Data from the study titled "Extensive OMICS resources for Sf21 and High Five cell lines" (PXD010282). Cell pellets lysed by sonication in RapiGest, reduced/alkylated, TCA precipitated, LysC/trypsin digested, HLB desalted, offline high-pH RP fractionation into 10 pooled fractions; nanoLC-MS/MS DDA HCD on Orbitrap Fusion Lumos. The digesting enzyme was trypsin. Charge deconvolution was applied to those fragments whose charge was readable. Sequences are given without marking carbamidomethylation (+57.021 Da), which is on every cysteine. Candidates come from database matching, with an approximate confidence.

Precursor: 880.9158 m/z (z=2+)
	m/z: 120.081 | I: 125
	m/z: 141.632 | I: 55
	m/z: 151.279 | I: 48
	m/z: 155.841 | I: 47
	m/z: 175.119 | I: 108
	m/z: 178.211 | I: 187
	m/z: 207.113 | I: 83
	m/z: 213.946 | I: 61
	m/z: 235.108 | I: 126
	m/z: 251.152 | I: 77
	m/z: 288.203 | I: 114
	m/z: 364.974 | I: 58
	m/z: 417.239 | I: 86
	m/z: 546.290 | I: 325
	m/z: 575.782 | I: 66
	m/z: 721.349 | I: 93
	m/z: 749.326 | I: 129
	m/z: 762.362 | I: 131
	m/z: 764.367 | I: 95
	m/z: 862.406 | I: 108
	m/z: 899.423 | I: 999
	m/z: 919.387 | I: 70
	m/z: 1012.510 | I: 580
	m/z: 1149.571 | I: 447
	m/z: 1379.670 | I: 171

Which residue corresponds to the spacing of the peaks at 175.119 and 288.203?
The difference is 113.084, which corresponds to leucine or isoleucine (L/I), residue mass 113.084.

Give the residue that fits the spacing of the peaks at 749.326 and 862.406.
gap=113.080; residue=leucine or isoleucine (L/I); residue mass=113.084

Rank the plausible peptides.
#1 SFFTEHLHTDEEIR (very strong, 99%)

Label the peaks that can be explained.
F immonium = 120.081; y1 = 175.119; a2 = 207.113; b2 = 235.108; int(HL) = 251.152; y2 = 288.203; y3 = 417.239; y4 = 546.290; b6 = 749.326; y6 = 762.362; b7 = 862.406; y7 = 899.423; y8 = 1012.510; y9 = 1149.571; y11 = 1379.670

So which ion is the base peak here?
The signal at m/z 899.423 is annotated y7: the last 7 residues (HTDEEIR), charge 1+.